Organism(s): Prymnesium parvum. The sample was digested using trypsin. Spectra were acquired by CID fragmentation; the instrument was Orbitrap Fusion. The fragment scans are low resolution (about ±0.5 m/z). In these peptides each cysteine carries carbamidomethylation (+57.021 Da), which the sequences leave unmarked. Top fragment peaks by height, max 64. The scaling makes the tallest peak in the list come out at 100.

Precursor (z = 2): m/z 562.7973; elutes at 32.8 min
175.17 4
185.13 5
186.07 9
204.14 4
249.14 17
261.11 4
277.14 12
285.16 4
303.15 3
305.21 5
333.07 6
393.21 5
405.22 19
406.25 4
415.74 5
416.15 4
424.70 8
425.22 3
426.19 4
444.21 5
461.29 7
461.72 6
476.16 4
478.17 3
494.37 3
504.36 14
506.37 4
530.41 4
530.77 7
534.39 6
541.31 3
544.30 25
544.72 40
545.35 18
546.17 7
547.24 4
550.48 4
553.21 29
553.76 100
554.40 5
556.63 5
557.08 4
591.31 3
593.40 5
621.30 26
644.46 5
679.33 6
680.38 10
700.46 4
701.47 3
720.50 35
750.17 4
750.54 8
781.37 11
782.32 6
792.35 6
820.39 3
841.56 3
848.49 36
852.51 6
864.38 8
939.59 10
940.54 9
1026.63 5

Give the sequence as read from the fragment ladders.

Precursor m/z 562.7973 at 2+ works out to 1123.580 Da neutral mass.

Start at 19.018 (water plus a proton) and follow the y series from the C-terminus:
y2 204.14: +185.12 = perhaps A + N, or G + K/Q (order unknown)
y3 305.21: +101.07 = T
y4 406.25: +101.04 = T
y5 534.39: +128.14 = K/Q
y6 621.30: +86.91 = S
y7 720.50: +99.20 = V
y8 848.49: +127.99 = K/Q
Going from the last y ion to the whole peptide (MH+): 276.10 = perhaps E + F, or E + M(+15.99), or L/I + Y (order unknown)

b fragments, read from the N-terminus, starting with one proton (1.007):
b2 277.14: +276.13 = perhaps E + F, or E + M(+15.99), or L/I + Y (order unknown)
b3 405.22: +128.08 = K/Q
b4 504.36: +99.14 = V
b5 591.31: +86.95 = S
b7 820.39: +229.08 = perhaps D + N, or K/Q + T (order unknown)
From the final b ion to the whole peptide (MH+ minus water): 286.19 = a gap of unknown composition

These steps get as far as <gap 276.13>(K/Q)VS(K/Q)TT<gap 185.12>, leaving the gaps open.

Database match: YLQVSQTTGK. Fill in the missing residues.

Gap 276.13 -> YL (276.147)
Gap 185.12 -> GK (185.116)
Total: 1123.587 Da calculated, 1123.580 Da from the precursor.

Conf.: secure
Ion assignments: 186.07: y2-H2O, 204.14: y2, 249.14: a2, 277.14: b2, 305.21: y3, 405.22: b3, 406.25: y4, 424.70: y8(2+), 504.36: b4, 534.39: y5, 553.76: p-H2O(2+), 591.31: b5, 621.30: y6, 720.50: y7, 820.39: b7, 848.49: y8